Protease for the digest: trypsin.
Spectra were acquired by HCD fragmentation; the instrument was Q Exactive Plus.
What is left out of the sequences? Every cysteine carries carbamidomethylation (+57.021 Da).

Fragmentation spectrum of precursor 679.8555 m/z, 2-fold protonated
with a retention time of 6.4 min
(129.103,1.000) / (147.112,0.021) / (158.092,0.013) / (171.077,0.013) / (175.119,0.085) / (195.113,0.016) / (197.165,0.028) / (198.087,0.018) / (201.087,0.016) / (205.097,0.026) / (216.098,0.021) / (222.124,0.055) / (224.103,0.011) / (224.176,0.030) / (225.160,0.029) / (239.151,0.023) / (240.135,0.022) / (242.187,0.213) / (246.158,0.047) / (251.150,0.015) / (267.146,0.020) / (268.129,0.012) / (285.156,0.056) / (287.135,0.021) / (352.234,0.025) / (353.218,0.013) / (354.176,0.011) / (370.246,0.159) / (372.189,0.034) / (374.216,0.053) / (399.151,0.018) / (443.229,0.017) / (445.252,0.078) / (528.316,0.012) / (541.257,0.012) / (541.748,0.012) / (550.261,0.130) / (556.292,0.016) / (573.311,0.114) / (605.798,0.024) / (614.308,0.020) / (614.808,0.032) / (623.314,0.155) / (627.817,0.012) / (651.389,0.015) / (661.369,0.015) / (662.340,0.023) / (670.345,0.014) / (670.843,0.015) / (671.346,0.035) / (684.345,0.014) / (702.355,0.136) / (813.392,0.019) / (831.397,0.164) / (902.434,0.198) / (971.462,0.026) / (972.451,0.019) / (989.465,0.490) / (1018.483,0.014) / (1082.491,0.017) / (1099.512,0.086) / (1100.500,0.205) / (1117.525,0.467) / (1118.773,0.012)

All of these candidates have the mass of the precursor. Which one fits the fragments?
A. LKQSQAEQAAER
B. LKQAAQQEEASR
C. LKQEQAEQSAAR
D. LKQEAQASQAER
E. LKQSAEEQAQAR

Candidate E.

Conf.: very strong, 99%
Assignments: 158.09 [y1-17]; 175.12 [y1]; 198.09 [internal QS-18]; 201.09 [internal AE]; 216.10 [internal QS]; 224.18 [b2-18]; 225.16 [b2-17]; 242.19 [b2]; 246.16 [y2]; 287.14 [internal QSA]; 352.23 [b3-18]; 353.22 [b3-17]; 370.25 [b3]; 374.22 [y3]; 445.25 [y4]; 528.32 [b5]; 550.26 [y10-18(2+)]; 573.31 [y5]; 614.31 [y11-18(2+)]; 623.31 [y11(2+)]; 671.35 [parent-17(2+)]; 684.35 [y6-18]; 702.36 [y6]; 813.39 [y7-18]; 831.40 [y7]; 902.43 [y8]; 971.46 [y9-18]; 989.47 [y9]; 1099.51 [y10-18]; 1100.50 [y10-17]; 1117.53 [y10]